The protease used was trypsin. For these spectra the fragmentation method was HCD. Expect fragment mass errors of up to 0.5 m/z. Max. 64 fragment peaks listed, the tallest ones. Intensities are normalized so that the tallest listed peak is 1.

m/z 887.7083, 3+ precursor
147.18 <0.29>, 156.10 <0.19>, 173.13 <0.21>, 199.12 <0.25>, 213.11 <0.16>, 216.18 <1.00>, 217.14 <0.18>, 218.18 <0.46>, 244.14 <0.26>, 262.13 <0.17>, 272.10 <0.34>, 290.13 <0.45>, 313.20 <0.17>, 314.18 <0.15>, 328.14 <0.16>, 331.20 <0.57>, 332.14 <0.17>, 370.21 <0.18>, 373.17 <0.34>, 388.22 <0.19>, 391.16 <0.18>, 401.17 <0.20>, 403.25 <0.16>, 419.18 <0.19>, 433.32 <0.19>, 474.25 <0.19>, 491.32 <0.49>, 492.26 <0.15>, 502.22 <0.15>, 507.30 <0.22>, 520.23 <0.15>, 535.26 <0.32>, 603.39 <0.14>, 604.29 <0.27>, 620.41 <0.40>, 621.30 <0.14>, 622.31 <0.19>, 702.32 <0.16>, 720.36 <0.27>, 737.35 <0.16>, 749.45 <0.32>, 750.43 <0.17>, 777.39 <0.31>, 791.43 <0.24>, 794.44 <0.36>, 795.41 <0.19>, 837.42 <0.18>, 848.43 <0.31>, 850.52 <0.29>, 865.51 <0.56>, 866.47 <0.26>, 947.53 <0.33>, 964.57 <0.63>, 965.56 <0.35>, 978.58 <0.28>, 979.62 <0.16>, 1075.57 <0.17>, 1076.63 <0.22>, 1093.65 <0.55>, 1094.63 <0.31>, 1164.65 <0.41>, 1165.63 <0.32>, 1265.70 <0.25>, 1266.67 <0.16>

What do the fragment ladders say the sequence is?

Converting the precursor at m/z 887.7083 (3+) to neutral mass gives 2660.103 Da.

y ladder from the C-terminus, baseline water + proton = 19.018:
y1 147.18: +128.16 = K/Q
y2 218.18: +71.00 = A
y4 491.32: +273.14 = a gap (could be C(+57.02) + L/I, or S + W, in either order)
y5 620.41: +129.09 = E
y6 749.45: +129.04 = E
y7 850.52: +101.07 = T
y8 964.57: +114.05 = N
y9 1093.65: +129.08 = E
y10 1164.65: +71.00 = A
y11 1265.70: +101.05 = T
What remains between the final y ion and the whole peptide (MH+)? 1395.41 = residues not identified by this step

b series read N-terminus first; origin at a proton (1.007):
b1 244.14: +243.13 = W with the terminal +57.02
b2 331.20: +87.06 = S
b3 388.22: +57.02 = G
b4 535.26: +147.04 = F
b5 622.31: +87.05 = S
b6 737.35: +115.04 = D
b7 794.44: +57.09 = G
b8 865.51: +71.07 = A
b9 978.58: +113.07 = L/I

Across the two ladders, b 978.58 to the complement of y 1265.70: 417.84 = residues not identified by this step

Reading, N- to C-terminus: (+57.02)-WSGFSDGAL(417.84 Da)TAENTEE(273.14 Da)A(K/Q) (unresolved stretches are given as masses). L = Leu or Ile.

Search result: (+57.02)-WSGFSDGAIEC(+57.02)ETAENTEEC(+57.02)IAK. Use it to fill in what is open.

EC(+57.02)E accounts for the 417.84 gap (calc. 418.116).
C(+57.02)I accounts for the 273.14 gap (calc. 273.115).
Whole peptide: calculated 2660.101 Da, measured 2660.103.

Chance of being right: 90%
Assigned peaks: 147.18 y1; 216.18 a1; 218.18 y2; 244.14 b1; 313.20 b2-H2O; 331.20 b2; 370.21 b3-H2O; 388.22 b3; 433.32 b8^2+; 491.32 y4; 492.26 y4 isotope; 507.30 a4; 535.26 b4; 603.39 y5-NH3; 604.29 b5-H2O; 620.41 y5; 621.30 y5 isotope; 622.31 b5; 737.35 b6; 749.45 y6; 750.43 y6 isotope; 794.44 b7; 795.41 b7 isotope; 837.42 a8; 850.52 y7; 865.51 b8; 866.47 b8 isotope; 964.57 y8; 965.56 y8 isotope; 978.58 b9; 979.62 b9 isotope; 1075.57 y9-H2O; 1093.65 y9; 1094.63 y9 isotope; 1164.65 y10; 1165.63 y10 isotope; 1265.70 y11; 1266.67 y11 isotope